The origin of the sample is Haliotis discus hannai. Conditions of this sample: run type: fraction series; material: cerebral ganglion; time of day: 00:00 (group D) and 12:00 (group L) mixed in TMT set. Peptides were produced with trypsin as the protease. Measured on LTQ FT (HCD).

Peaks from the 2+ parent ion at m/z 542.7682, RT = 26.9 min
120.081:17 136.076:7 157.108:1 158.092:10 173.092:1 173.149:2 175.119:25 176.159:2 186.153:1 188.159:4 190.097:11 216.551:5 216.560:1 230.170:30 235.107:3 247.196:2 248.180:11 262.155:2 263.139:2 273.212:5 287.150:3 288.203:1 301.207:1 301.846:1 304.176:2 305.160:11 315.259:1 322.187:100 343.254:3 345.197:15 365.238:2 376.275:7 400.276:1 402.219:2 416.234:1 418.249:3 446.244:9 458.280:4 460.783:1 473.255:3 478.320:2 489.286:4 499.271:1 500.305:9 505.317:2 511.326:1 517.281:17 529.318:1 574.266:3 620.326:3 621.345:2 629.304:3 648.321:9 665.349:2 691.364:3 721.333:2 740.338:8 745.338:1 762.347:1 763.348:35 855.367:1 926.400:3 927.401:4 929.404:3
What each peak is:
- 175.12: y1 +R
- 322.19: y2 +F
- 740.34: y6
- 345.20: b1 +(+229.16)-D
- 446.24: b2 +T
- 517.28: b3 +A
- 648.32: b4 +M
- 763.35: b5 +D
- 157.11: y1-H2O
- 158.09: y1-NH3
- 304.18: y2-H2O
- 305.16: y2-NH3
- 499.27: b3-H2O
- 745.34: b5-H2O
- 418.25: a2
- 489.29: a3
- 620.33: a4
- 173.09: internal-TA
- 120.08: Imm-F
- 230.17: tag ion
Best candidate: (+229.16)-DTAMDFR
Confidence: almost certain, 99%
Lower-ranked matches: none
Modifications: a TMT 6/10/11-plex tag on the N-terminus; Formula: C43[13C]4H74N11[15N]O15S; Cleavages seen: 6 of 6; Protein: glutathione transferase (B3VDE4); Residues: 101-107; Specificity: one end was not made by the enzyme; Order not fixed by the main ion series: none